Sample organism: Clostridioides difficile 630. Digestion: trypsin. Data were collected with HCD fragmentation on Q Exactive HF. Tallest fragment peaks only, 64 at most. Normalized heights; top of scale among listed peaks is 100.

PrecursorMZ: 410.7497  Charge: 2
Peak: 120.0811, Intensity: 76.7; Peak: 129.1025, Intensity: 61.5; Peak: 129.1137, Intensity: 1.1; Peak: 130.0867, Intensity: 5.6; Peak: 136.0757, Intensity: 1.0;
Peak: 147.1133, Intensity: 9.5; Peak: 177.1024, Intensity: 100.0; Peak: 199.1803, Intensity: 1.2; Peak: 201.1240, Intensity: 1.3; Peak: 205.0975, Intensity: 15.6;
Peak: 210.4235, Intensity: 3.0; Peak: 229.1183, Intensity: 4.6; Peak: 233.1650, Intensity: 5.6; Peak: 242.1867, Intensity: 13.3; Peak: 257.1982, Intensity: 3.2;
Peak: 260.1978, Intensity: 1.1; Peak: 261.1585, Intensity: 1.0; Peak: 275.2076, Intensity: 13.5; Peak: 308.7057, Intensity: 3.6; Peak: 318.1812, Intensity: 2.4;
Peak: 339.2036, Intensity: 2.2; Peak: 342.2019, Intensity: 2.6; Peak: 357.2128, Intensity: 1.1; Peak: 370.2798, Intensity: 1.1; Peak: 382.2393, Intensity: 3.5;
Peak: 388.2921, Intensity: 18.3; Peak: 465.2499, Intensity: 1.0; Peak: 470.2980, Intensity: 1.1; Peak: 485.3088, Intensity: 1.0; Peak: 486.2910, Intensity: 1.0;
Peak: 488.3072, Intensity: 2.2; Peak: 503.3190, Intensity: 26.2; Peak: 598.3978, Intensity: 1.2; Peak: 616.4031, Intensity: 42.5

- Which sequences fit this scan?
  {"GFLDLKK": 0.99}

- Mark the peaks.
  - y1 +K, 147.1133
- y2 +K, 275.2076
- y3 +L, 388.2921
- y4 +D, 503.3190
- y5 +L, 616.4031
- y5^2, 308.7057
- y6^2 +F, 382.2393
- b2 +GF, 205.0975
- b3 +L, 318.1812
- y1-H2O, 129.1025
- y1-NH3, 130.0867
- y2-H2O, 257.1982
- y3-H2O, 370.2798
- y4-H2O, 485.3088
- y4-NH3, 486.2910
- y5-H2O, 598.3978
- a2, 177.1024
- internal LD-CO, 201.1240
- internal LD, 229.1183
- internal FL-CO, 233.1650
- internal LK, 242.1867
- internal FL, 261.1585
- internal LDL, 342.2019
- internal DLK, 357.2128
- internal LDLK, 470.2980
- imm F, 120.0811